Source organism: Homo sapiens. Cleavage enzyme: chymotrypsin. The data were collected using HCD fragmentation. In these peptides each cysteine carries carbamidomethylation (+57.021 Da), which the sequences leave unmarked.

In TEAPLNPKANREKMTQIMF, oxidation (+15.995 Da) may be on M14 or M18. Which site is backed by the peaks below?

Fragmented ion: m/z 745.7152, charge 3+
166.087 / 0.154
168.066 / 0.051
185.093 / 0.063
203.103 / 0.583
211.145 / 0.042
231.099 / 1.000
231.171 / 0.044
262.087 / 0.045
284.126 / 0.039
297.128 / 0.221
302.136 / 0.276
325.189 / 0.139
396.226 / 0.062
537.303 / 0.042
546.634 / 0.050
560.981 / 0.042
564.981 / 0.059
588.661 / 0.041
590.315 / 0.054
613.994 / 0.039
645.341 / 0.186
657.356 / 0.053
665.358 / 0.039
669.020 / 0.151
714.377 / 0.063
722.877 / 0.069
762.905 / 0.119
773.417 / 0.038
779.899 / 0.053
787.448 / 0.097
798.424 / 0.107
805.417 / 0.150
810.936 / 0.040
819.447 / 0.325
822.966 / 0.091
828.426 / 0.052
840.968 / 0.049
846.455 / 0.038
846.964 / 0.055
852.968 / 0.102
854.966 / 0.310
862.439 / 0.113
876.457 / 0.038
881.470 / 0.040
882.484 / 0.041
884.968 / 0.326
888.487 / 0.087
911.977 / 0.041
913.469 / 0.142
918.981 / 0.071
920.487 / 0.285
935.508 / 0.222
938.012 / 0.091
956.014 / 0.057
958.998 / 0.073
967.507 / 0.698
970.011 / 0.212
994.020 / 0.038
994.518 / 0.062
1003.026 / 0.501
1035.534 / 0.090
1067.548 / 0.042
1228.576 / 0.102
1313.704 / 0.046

It sits on M14: TEAPLNPKANREKM[+15.9949]TQIMF. Evidence: y2 at 297.128, b16^2+ at 913.469 and b17^2+ at 970.011. Fits M14. Does not fit M18.

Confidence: 99%
Annotation: 166.087 is y1 | 297.128 is y2 | 805.417 is y13^2+ | 862.439 is y14^2+ | 918.981 is y15^2+ | 967.507 is y16^2+ | 645.341 is y16^3+ | 1003.026 is y17^2+ | 669.020 is y17^3+ | 1067.548 is y18^2+ | 231.099 is b2 | 302.136 is b3 | 913.469 is b16^2+ | 970.011 is b17^2+ | 1035.534 is b18^2+ | 773.417 is y13-64^2+ | 935.508 is y16-64^2+ | 958.998 is y16-17^2+ | 994.020 is y17-18^2+ | 994.518 is y17-17^2+ | 284.126 is b3-18 | 203.103 is a2 | 211.145 is PL internal | 325.189 is PLN internal | 396.226 is APLN internal